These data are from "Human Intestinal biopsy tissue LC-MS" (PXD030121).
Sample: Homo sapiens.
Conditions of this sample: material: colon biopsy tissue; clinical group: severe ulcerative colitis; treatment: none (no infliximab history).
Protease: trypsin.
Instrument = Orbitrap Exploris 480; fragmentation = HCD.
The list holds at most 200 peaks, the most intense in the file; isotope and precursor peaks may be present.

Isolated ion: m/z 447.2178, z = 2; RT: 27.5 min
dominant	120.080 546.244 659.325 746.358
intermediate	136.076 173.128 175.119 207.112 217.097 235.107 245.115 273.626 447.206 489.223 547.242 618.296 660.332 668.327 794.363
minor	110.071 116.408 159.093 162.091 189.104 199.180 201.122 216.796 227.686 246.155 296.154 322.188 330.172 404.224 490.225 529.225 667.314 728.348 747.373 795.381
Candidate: FSLGPC(+57.02)GR - 0.99
Calculated mass: 892.4225 Da | Precursor error: -1.6 ppm | Backbone bonds with an ion: 5 of 7 | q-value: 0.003 | Protein's organism: Homo sapiens | Cleavage: one end was not made by the enzyme
Marked peaks:
120.080 Imm-F
173.128 internal-SL-CO
175.119 y1+
201.122 internal-SL
207.112 a2+
217.097 b2-H2O+
235.107 b2+
245.115 y4++
273.626 y5++
489.223 y4+
490.225 y4+ iso1
546.244 y5+
659.325 y6+
660.332 y6+ iso1
728.348 y7-H2O+
746.358 y7+